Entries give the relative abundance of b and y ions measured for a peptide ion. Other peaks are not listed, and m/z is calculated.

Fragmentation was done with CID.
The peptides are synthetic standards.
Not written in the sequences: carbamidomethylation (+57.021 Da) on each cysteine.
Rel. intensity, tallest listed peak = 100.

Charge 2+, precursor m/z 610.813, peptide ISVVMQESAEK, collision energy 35
201.1234/7 b2, 276.1554/4 y2
282.1372/30 y5++, 300.1918/11 b3
347.1925/11 y3, 399.2602/26 b4
411.6867/3 y7++, 434.2245/22 y4
461.2209/1 y8++, 510.7552/30 y9++
530.3007/9 b5, 554.2712/4 y10++
563.2672/21 y5, 658.3593/6 b6
691.3257/44 y6, 787.4019/10 b7
822.3662/100 y7, 874.4339/5 b8
921.4346/75 y8, 945.4710/2 b9
1020.5031/44 y9, 1074.5135/12 b10
1107.5350/14 y10

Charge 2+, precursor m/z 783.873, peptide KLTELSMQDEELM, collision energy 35
242.1863/3 b2, 263.1424/15 y2
343.2340/6 b3, 392.1850/4 y3
466.2495/2 b8++, 472.2766/15 b4
521.2276/5 y4, 523.7630/7 b9++
585.3607/63 b5, 588.2842/11 b10++
636.2545/16 y5, 652.8055/74 b11++
672.3926/32 b6, 709.3476/100 b12++
764.3131/28 y6, 803.4332/28 b7
895.3536/19 y7, 931.4918/37 b8
982.3856/38 y8, 1046.5187/17 b9
1095.4697/14 y9, 1175.5613/20 b10
1224.5122/5 y10, 1304.6039/76 b11
1325.5599/7 y11, 1417.6879/13 b12
1438.6440/3 y12

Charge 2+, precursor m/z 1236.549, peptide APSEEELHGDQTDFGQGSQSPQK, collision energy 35
372.2242/6 y3, 459.2562/8 y4
514.2144/1 b5, 587.3148/3 y5
643.2570/4 b6, 674.3468/11 y6
731.3682/19 y7, 756.3410/8 b7
858.8823/6 y16++, 859.4268/5 y8
893.4000/41 b8, 899.8794/2 b17++
915.4243/6 y17++, 916.4483/27 y9
950.4214/11 b9, 979.9456/4 y18++
1007.4247/2 b19++, 1044.4669/11 y19++
1050.9407/4 b20++, 1063.5167/100 y10
1065.4484/43 b10, 1099.4670/5 b21++
1108.9882/8 y20++, 1152.5042/53 y21++
1163.4963/12 b22++, 1178.5437/19 y11
1193.5070/17 b11, 1201.0305/7 y22++
1279.5913/12 y12, 1294.5546/9 b12
1407.6499/28 y13, 1409.5815/66 b13
1522.6769/11 y14, 1556.6499/24 b14
1579.6984/68 y15, 1613.6714/7 b15
1716.7572/34 y16, 1741.7300/16 b16
1798.7515/5 b17, 1829.8413/10 y17
1885.7834/3 b18, 1958.8839/3 y18

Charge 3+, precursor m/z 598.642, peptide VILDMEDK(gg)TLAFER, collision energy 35
213.1598/5 b2, 326.2438/1 b3
441.2708/1 b4, 451.2299/8 y3
489.7720/1 y7++, 522.2671/15 y4
572.3112/2 b5, 580.2868/3 b9++
635.3511/4 y5, 636.8289/3 b10++
672.3474/2 b11++, 677.3270/4 y10++
701.3538/2 b6, 734.8405/7 y11++
736.3988/2 y6, 791.3825/100 y12++
847.9246/2 y13++

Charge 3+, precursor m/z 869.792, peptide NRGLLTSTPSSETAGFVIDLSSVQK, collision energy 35
275.1714/1 y2, 374.2398/3 y3
461.2718/39 y4, 548.3038/15 y5
554.3409/2 b5, 622.3175/1 b12++
632.3508/1 y12++, 655.3886/3 b6
661.3879/12 y6, 672.8413/4 b13++
682.8746/2 y13++, 708.3599/7 b14++
736.8706/7 b15++, 742.4206/3 b7
747.3959/1 y14++, 776.4149/19 y7
790.9119/2 y15++, 810.4048/16 b16++
834.4280/4 y16++, 843.4683/14 b8
859.9390/14 b17++, 882.9543/3 y17++
889.4989/27 y8, 916.4811/20 b18++
933.4782/2 y18++, 940.5211/1 b9
973.9945/16 b19++, 976.9942/2 y19++
988.5673/15 y9, 1027.5531/4 b10
1030.5366/28 b20++, 1074.0526/100 b21++
1084.0601/3 y21++, 1114.5851/1 b11
1117.5686/10 b22++, 1135.6357/7 y10
1140.6021/2 y22++, 1167.1028/8 b23++
1169.1128/2 y23++, 1192.6572/15 y11
1231.1321/26 b24++, 1243.6277/2 b12
1263.6943/2 y12, 1364.7421/1 y13
1415.7125/1 b14

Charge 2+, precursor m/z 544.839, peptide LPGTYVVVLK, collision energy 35
211.1441/3 b2, 260.1969/2 y2
359.2653/1 y3, 369.2133/1 b4
458.3337/2 y4, 488.2973/100 y9++
532.2766/1 b5, 557.4021/2 y5
720.4655/6 y6, 821.5131/2 y7
829.4818/2 b8, 878.5346/17 y8
942.5659/2 b9, 975.5873/4 y9